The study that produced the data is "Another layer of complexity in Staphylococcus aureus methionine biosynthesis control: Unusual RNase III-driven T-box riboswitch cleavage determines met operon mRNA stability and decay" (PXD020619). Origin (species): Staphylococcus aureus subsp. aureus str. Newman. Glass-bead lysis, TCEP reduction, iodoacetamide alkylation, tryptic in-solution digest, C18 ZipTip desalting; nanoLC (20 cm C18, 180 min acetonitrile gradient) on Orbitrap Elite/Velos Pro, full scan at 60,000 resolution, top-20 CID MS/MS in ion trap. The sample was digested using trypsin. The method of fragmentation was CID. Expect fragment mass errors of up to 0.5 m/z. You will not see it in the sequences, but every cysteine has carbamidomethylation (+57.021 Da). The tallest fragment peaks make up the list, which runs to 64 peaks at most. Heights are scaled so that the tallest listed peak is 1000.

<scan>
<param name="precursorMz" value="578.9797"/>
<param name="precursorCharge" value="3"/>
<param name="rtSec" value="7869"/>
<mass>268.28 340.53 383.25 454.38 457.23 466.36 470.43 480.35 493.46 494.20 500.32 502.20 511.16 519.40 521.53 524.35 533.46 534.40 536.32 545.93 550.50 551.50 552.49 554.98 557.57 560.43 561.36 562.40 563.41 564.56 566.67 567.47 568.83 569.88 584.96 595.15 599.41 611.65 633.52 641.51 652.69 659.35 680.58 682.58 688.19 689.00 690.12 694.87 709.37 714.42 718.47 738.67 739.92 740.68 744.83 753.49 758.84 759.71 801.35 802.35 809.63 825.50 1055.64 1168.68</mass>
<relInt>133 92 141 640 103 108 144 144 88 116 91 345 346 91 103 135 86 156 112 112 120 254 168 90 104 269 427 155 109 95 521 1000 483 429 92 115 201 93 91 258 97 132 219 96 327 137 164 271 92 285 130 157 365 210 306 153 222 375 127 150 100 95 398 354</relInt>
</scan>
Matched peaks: 268.28 [y2]; 383.25 [y3]; 454.38 [y4]; 567.47 [y5]; 680.58 [y6]; 809.63 [y7]; 511.16 [y9++]; 568.83 [y10++]; 633.52 [y11++]; 690.12 [y12++]; 718.47 [y13++]; 470.43 [b5]; 599.41 [b6]; 714.42 [b7]; 1055.64 [b10]; 1168.68 [b11]; 584.96 [b11++]; 641.51 [b12++]; 519.40 [b10-H2O++]
Peptide candidates:
* LSVGLEDPDELIADIK[+8.0142] 99%
PTMs: a heavy SILAC label on K16 | Chemical formula: C70[13C]6H127N15[15N]2O28 | Calculated monoisotopic mass: 1733.9178 Da | Explained intensity: 40% | Species: Staphylococcus aureus | Stretches of unproven order: L1-V3, P8-D9, I15-K16